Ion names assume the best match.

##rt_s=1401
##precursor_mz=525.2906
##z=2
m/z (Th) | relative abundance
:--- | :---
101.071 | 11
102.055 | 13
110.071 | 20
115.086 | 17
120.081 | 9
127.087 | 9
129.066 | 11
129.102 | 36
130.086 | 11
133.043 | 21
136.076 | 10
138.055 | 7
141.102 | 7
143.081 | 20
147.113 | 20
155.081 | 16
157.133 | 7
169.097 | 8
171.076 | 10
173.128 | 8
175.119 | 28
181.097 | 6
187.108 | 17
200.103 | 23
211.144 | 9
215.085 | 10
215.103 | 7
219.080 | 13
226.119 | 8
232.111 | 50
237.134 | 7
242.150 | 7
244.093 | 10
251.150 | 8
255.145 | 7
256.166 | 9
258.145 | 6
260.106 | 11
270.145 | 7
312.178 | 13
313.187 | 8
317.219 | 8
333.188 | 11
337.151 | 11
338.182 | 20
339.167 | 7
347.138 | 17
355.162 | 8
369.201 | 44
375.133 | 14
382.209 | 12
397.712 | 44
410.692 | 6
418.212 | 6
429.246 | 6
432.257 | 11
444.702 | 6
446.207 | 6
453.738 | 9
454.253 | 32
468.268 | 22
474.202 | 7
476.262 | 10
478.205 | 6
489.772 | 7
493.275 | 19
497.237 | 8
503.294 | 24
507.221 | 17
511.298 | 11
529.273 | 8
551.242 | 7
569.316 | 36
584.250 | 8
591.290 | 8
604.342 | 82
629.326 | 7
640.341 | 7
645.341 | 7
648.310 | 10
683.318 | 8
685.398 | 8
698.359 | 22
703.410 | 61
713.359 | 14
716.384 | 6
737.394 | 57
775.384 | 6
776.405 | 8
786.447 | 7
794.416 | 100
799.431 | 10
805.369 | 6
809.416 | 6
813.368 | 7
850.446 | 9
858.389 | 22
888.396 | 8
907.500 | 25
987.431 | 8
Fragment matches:
m/z 102.055: imm E
m/z 110.071: imm H
m/z 115.086: a2
m/z 129.102: y1-18
m/z 130.086: y1-17
m/z 143.081: b2
m/z 147.113: y1
m/z 242.150: int(ALG)
m/z 256.166: b3
m/z 313.187: b4
m/z 317.219: y3
m/z 369.201: y7^2
m/z 397.712: y8^2
m/z 454.253: y9^2
m/z 478.205: int(PEGHG)
m/z 489.772: y10^2
m/z 511.298: y5
m/z 591.290: int(PEGHGI)
m/z 640.341: y6
m/z 737.394: y7
m/z 776.405: y8-18
m/z 794.416: y8
m/z 907.500: y9
Putative IDs:
1) AALGPEGHGIK - 0.99
Elemental formula: C46H76N14O14; Explained intensity: 34%; Bonds covered: 8 of 10; Protein match: Pyruvate kinase PKLR (PKLR, P30613); Protein positions: 299-309; Observed mass: 1048.567 Da; Stretches of unproven order: G7-H8, G9-I10

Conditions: This sample is of Homo sapiens origin. Decellularized ECM scaffolds homogenized, reduced (DTT), alkylated (CAA), deglycosylated (PNGase F), trypsin digested in SDC, C18 stage-tip desalted; nanoLC-MS/MS on ReproSil C18, 90 min gradient, Orbitrap Fusion Lumos, positive mode, DDA with HCD. Proteolytic enzyme: trypsin. Spectra were acquired by HCD fragmentation; the instrument was Orbitrap Fusion Lumos.